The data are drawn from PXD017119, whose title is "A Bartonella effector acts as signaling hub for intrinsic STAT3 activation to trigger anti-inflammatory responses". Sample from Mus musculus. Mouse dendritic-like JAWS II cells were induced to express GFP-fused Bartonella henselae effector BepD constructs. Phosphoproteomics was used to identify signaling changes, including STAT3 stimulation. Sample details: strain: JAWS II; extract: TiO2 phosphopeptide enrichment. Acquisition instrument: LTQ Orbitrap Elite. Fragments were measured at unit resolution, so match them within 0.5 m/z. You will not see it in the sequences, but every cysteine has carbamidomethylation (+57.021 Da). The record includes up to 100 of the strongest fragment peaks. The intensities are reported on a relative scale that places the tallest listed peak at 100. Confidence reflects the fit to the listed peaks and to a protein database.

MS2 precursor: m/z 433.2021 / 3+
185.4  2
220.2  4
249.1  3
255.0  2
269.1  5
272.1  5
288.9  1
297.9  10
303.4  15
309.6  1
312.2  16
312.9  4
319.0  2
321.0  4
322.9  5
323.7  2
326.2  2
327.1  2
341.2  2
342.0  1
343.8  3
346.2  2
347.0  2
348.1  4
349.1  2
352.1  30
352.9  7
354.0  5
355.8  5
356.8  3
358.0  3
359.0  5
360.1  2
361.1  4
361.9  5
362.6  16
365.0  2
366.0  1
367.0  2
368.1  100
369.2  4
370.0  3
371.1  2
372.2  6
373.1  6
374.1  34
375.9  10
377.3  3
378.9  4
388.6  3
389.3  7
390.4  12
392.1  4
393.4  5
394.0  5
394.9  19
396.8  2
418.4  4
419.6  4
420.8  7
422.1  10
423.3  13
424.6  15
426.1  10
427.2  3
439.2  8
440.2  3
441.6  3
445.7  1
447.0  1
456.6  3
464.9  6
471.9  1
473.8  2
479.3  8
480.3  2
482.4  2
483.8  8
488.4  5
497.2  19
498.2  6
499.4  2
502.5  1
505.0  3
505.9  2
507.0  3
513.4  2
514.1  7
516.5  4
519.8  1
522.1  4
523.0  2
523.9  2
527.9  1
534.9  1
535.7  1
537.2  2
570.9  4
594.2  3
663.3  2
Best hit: APEGAAPS(+79.97)PPAPR [almost certain]
Modified residues: phosphorylation on S8 | Molecular formula: C53H85N16O20P | Precursor mass error: -1.5 ppm | Share of listed intensity explained: 11% | Stretches of unproven order: A1-A5, S8-A11, P12-R13
Fragment matches: {"272.1": "y(2)", "297.9": "b(7)(2+) or b(3)", "422.1": "y(4)-18", "426.1": "b(5)", "427.2": "b(5) iso1", "497.2": "b(6)", "498.2": "b(6) iso1", "594.2": "b(7)", "663.3": "b(8)-98"}